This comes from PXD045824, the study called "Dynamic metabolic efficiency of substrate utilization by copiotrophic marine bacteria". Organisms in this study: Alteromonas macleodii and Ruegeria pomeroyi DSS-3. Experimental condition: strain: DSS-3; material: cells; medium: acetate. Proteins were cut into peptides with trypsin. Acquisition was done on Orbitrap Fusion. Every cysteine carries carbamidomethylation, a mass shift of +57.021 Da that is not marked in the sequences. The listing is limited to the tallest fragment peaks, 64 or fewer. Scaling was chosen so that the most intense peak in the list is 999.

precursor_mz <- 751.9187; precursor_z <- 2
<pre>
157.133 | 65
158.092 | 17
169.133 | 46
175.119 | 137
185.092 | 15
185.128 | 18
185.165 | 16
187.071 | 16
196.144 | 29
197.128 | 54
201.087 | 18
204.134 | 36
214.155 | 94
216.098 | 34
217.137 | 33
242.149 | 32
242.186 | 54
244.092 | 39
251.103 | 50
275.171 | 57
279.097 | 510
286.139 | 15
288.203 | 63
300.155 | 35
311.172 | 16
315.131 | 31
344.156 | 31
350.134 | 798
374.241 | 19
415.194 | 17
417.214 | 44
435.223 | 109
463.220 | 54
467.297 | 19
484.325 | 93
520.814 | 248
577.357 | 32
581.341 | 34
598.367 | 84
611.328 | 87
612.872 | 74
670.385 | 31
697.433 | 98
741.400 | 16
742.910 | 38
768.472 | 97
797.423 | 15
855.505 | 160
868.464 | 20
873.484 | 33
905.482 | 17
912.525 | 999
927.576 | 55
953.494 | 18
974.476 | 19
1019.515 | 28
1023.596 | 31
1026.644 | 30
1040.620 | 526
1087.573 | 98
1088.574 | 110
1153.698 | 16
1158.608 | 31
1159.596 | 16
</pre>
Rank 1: YDAIKGSAVNPVLR [very strong]
Precursor error: -1.6 ppm | Bond coverage: 12 of 13 | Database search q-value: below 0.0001 | Source protein: Isocitrate dehydrogenase [NADP] (icd, Q5LKR6) | Organism: Ruegeria pomeroyi | Observed mass: 1501.823 Da | Order not shown by the fragments: P11-V12
Fragment ions: 175.119 y1 +R; 288.203 y2 +L; 484.325 y4 +PV; 598.367 y5 +N; 697.433 y6 +V; 768.472 y7 +A; 855.505 y8 +S; 912.525 y9 +G; 1040.620 y10 +K; 520.814 y10²⁺; 1153.698 y11 +I; 577.357 y11²⁺; 612.872 y12²⁺ +A; 670.385 y13²⁺ +D; 279.097 b2 +YD; 350.134 b3 +A; 463.220 b4 +I; 1019.515 b10; 158.092 y1-NH3; 467.297 y4-NH3; 581.341 y5-NH3; 1023.596 y10-NH3; 251.103 a2; 435.223 a4; 742.910 prec-H2O²⁺; 157.133 int AI-CO; 169.133 int PV-CO; 185.128 int AI; 187.071 int DA; 197.128 int PV; 216.098 int GSA; 242.186 int IK; 300.155 int DAI; 311.172 int VNP